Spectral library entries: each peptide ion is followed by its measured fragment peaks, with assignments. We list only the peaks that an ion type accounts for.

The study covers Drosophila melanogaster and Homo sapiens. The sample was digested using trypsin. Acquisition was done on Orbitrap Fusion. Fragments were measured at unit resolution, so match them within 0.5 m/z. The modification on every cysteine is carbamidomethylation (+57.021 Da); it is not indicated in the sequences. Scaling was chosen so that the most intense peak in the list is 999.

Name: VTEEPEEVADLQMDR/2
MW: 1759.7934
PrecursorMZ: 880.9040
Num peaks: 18
173.09 339 a(2)
175.03 404 y(1)
183.01 547 b(2)-H2O
201.06 490 b(2)
312.03 834 b(3)-H2O
330.16 278 b(3)
651.72 927 y(11) 2+
662.25 448 y(5)
777.18 338 y(6)
814.34 268 b(7)
848.31 999 y(7)
849.34 419 y(7) isotope
871.50 351 parent-H2O 2+
947.26 448 y(8)
1076.28 362 y(9)
1077.40 273 y(9) isotope
1302.41 431 y(11)
1303.37 266 y(11) isotope
P(correct): 99%

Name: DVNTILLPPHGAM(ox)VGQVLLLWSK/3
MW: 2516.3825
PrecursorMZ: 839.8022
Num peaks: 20
158.99 51 Imm-W
187.06 168 a(2)
215.08 79 b(2)
216.09 96 y(2)-H2O
234.11 78 y(2)
329.12 91 b(3)
412.07 250 b(4)-H2O
420.13 135 y(3)
430.05 134 b(4)
525.19 127 b(5)-H2O
533.25 71 y(4)
543.18 54 b(5)
656.24 62 b(6)
777.91 139 y(14) 2+
826.86 56 y(15) 2+
866.08 52 y(16)-H2O 2+
875.05 999 y(16) 2+
931.65 182 y(17) 2+
988.12 104 y(18) 2+
1044.63 68 y(19) 2+
P(correct): 99%

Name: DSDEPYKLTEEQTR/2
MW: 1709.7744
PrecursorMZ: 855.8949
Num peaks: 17
175.13 242 y(1)
185.09 196 b(2)-H2O
318.09 310 b(3)
404.17 204 y(3)
447.02 212 b(4)
525.39 170 b(9) 2+
584.27 166 y(9) 2+
632.95 949 y(10) 2+
688.48 262 y(11)-H2O 2+
697.28 490 y(11) 2+
763.25 683 y(6)
764.21 233 y(6) isotope
798.86 419 y(13) 2+
847.03 537 parent-H2O 2+
876.39 999 y(7)
877.36 513 y(7) isotope
1004.43 286 y(8)
P(correct): 99%